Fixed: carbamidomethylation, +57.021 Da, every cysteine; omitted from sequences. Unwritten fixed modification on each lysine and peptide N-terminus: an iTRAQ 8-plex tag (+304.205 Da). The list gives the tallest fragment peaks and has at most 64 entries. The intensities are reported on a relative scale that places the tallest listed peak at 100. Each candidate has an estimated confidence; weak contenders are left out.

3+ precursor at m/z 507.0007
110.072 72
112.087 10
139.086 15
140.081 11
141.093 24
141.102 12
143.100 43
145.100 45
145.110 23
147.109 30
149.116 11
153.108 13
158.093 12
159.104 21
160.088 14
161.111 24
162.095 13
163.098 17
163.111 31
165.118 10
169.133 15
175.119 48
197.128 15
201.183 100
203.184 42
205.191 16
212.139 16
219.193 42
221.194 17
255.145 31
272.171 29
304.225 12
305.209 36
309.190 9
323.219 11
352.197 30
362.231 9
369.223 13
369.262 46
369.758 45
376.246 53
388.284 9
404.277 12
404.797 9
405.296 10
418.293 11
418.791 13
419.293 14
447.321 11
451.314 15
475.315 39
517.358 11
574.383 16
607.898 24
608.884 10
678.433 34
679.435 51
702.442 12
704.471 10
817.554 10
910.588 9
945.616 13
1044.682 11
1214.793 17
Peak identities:
y1 +R 175.119
y2 +P 272.171
y3 +K 704.471
y4 +L 817.554
y5 +Q 945.616
y6 +V 1044.682
b1 +A 376.246
b2 +V 475.315
b3 +V 574.383
b4 +Q 702.442
y1-NH3 158.093
y2-NH3 255.145
a2 447.321
imm. R-NH3 112.087
intact tag 305.209
Best hit: AVVQLKPR
Reliability: 99%
Modified residues: only the fixed ones
Calculated monoisotopic mass: 1517.9867 Da
Matched intensity: 23%
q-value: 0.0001
Species: Homo sapiens
Precursor neutral mass: 1517.980 Da
Order not fixed by the main ion series: none

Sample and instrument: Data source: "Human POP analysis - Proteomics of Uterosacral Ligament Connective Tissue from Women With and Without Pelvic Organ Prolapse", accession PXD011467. Source organism: Homo sapiens. Recorded for this sample: material: uterosacral ligament connective tissue. Digestion protease: trypsin. Source instrument: Q Exactive.